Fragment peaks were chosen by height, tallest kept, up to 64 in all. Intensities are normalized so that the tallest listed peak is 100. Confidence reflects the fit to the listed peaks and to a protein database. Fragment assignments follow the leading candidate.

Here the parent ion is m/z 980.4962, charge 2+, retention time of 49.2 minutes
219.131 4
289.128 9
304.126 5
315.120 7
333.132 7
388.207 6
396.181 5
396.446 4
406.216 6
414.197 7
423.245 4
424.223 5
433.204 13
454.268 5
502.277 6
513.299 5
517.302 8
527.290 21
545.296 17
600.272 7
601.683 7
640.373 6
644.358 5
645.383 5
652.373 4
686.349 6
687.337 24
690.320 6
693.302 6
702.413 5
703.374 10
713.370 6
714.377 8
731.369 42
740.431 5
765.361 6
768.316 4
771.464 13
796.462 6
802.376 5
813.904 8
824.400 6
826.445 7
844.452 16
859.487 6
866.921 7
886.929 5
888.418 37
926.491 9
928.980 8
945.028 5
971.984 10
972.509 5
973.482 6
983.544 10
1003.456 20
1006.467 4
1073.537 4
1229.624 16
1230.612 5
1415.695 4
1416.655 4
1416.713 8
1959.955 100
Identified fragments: 687.337: y(6), 888.418: y(8), 1003.456: y(9), 1229.624: y(11), 1415.695: y(12), 545.296: b(6), 731.369: b(7), 844.452: b(8), 414.197: b(5)-H2O, 527.290: b(6)-H2O, 713.370: b(7)-H2O, 826.445: b(8)-H2O, 517.302: a(6), 703.374: a(7), 971.984: prec-NH3²⁺
Leading candidate: TSGSVLWLLDSNPETNAR 90%
Modified residues: none
Formula: C84H134N24O30
Mass error: +4.1 ppm
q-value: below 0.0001
Source protein: protein O-GlcNAc transferase (CCNA_01164, A0A0H3C799)
Position in protein: 448-465
Protein's organism: Caulobacter vibrioides
Observed mass: 1958.978 Da
Residues whose order the peaks leave open: T1-L6, S11-N12, P13-R18

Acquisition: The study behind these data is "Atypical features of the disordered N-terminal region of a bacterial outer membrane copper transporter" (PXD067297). The sample derives from Caulobacter vibrioides NA1000. The sample: strain: NA1000; medium: PYE. Cleaved with trypsin. Spectra were acquired on timsTOF Pro.